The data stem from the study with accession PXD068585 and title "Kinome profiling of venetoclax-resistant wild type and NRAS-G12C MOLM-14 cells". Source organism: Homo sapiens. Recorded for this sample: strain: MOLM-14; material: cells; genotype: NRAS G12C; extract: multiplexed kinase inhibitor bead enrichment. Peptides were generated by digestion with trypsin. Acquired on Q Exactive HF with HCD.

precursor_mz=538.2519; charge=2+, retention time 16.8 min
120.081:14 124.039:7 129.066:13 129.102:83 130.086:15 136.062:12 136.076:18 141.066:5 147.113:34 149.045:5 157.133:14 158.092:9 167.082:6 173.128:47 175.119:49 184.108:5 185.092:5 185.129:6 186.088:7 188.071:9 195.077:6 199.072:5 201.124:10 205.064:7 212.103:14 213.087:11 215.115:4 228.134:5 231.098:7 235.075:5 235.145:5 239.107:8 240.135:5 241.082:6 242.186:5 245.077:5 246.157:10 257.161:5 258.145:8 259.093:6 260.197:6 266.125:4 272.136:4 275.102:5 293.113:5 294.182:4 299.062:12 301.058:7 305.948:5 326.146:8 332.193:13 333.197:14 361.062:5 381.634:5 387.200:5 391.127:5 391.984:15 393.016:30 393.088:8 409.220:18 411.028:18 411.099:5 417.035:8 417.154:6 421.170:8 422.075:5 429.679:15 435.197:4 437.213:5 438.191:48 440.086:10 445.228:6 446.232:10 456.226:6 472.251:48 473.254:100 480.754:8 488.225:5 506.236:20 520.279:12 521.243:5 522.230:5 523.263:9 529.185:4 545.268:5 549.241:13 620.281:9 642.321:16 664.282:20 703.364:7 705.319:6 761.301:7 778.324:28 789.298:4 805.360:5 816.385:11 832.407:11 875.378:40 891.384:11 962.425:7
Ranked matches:
1) SIPNNC[+57.0215]SGAR (confidence 0.99)
Chemical formula: C41H70N16O16S
Error: +1.5 ppm
Share of listed intensity explained: 23%
Organism: Homo sapiens
Peptide ends: one end was not made by the enzyme
Order not shown by the fragments: S1-I2, N5-G8
Peak identities: 175.119 (y_1) | 438.191 (y_8++) | 173.128 (a_2) | 875.378 (y_8) | 778.324 (y_7) | 664.282 (y_6) | 429.679 (y_8-NH3++) | 246.157 (y_2) | 201.124 (b_2) | 158.092 (y_1-NH3) | 326.146 (internal-PNN) | 761.301 (y_7-NH3)